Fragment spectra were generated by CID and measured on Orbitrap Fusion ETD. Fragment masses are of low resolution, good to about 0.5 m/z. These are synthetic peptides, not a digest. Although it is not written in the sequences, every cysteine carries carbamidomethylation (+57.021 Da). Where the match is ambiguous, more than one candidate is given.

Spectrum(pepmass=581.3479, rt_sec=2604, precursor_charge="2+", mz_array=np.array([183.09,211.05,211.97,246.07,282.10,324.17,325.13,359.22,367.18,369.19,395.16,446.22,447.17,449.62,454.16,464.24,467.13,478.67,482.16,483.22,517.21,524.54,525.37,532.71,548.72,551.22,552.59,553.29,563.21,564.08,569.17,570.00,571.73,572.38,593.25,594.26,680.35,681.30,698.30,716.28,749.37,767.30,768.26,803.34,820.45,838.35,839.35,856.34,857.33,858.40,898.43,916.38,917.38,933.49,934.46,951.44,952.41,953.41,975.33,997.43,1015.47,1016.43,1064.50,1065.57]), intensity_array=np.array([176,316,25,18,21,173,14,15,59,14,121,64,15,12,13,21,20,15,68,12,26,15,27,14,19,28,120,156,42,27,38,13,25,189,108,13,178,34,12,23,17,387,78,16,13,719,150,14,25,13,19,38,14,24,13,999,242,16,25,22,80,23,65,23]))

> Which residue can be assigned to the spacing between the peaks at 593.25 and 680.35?
The peaks are 87.10 apart, matching serine (S) with residue mass 87.03.

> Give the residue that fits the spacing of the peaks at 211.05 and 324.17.
The spacing comes out at 113.12. That corresponds to leucine or isoleucine (L/I), residue mass 113.08.

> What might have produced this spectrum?
PLIASSFSLVK
Probability: 0.99

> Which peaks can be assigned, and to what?
- 183.09: a2
- 211.05: b2
- 246.07: y2
- 324.17: b3
- 367.18: a4
- 395.16: b4
- 446.22: y4
- 447.17: y4 13C
- 464.24: b5-18
- 467.13: y9-18^2
- 482.16: b5
- 483.22: b5 13C
- 551.22: b6-18
- 569.17: b6
- 570.00: b6 13C
- 572.38: precursor-18^2
- 593.25: y5
- 594.26: y5 13C
- 680.35: y6
- 681.30: y6 13C
- 716.28: b7
- 767.30: y7
- 768.26: y7 13C
- 803.34: b8
- 838.35: y8
- 839.35: y8 13C
- 916.38: b9
- 917.38: b9 13C
- 933.49: y9-18
- 951.44: y9
- 952.41: y9 13C
- 997.43: b10-18
- 1015.47: b10
- 1016.43: b10 13C
- 1064.50: y10
- 1065.57: y10 13C

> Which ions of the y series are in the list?
y2, y4, y5, y6, y7, y8, y9 and y10.

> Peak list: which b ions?
b2, b3, b4, b5, b6, b7, b8, b9 and b10.

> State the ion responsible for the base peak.
The peak at m/z 951.44 is y9: the last 9 residues (IASSFSLVK), charge 1+.

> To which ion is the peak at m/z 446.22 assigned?
m/z 446.22 is due to y4, that is, the last 4 residues (SLVK), charge 1+.